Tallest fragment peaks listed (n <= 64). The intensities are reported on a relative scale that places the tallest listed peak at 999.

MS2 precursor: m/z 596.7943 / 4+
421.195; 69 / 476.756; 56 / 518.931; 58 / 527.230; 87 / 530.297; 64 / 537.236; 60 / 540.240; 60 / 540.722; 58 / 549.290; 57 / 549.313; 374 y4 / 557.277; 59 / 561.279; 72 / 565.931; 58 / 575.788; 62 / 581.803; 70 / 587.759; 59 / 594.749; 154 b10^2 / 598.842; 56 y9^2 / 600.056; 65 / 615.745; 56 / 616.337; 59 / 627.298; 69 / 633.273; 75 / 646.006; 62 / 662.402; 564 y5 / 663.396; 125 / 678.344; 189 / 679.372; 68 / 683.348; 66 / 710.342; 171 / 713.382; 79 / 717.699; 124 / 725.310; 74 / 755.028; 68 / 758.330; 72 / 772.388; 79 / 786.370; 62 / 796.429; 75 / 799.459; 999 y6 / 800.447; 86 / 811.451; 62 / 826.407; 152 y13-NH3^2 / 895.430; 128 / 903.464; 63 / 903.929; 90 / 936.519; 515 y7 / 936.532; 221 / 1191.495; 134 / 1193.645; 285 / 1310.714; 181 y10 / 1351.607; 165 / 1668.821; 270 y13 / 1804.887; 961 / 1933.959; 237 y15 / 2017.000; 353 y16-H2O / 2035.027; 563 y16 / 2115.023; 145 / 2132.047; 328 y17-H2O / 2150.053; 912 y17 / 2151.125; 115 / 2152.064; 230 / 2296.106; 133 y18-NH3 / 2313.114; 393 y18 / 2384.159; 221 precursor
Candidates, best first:
  AYDTKHDENNFIHHLVQFR: confident
Mods: none
Precursor mass error: +1.0 ppm
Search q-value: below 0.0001

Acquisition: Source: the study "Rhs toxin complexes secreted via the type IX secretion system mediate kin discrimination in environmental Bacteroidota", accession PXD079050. Source organism: Chryseobacterium nematophagum. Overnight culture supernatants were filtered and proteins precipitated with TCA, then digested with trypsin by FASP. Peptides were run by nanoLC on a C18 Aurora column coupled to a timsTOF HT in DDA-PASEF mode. Recorded for this sample: material: culture supernatant (secreted proteins); time: overnight culture; extract: TCA precipitation. The proteins were cleaved with trypsin. Acquisition was done on timsTOF HT.